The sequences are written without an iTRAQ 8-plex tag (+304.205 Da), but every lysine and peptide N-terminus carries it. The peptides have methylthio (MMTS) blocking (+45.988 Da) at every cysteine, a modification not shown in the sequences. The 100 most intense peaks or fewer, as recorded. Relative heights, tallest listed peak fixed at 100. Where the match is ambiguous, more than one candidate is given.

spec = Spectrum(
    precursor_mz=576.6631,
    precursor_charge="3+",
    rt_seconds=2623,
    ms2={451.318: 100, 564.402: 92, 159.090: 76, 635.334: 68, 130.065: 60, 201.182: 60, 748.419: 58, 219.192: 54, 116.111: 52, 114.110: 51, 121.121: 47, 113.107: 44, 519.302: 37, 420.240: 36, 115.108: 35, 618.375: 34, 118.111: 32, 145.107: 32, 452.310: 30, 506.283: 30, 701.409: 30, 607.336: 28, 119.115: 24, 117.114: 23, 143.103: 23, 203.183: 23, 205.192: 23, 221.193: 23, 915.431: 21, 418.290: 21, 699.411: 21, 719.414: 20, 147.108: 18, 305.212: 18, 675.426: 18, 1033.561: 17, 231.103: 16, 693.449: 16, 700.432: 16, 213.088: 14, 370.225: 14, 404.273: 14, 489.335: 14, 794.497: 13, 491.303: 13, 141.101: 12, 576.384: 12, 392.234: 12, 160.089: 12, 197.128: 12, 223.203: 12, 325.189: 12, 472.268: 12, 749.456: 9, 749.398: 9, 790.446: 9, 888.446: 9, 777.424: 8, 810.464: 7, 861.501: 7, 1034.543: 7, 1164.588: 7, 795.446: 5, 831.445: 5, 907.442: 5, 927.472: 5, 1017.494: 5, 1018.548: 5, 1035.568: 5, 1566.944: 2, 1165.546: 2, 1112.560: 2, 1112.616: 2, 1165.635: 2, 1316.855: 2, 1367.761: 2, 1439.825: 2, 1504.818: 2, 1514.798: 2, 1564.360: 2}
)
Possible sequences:
1. DVVTAAGDMLK, 0.99
PTMs: only the fixed ones; Monoisotopic mass: 1726.9749 Da; Explained intensity: 42%; Backbone bonds with an ion: 10 of 10; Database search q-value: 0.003; Measured neutral mass: 1726.967 Da; Order not fixed by the main ion series: none
Explained peaks: 113.107: reporter, 114.110: reporter, 115.108: reporter, 116.111: reporter, 117.114: reporter, 118.111: reporter, 119.115: reporter, 121.121: reporter, 305.212: whole tag, 420.240: b1, 451.318: y1, 519.302: b2, 564.402: y2, 618.375: b3, 701.409: b4-H2O, 719.414: b4, 790.446: b5, 810.464: y4, 861.501: b6, 1033.561: b8, 1164.588: b9

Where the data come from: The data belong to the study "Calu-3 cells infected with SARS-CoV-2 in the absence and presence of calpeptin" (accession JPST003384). The sample material stems from Homo sapiens. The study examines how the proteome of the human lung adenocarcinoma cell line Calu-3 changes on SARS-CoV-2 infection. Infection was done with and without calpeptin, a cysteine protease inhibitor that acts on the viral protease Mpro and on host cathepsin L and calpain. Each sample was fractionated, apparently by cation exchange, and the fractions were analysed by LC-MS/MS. Sample details: strain: Calu-3; material: cells. Enzymatic digestion was performed using trypsin. The mass spectrometer was TripleTOF 5600.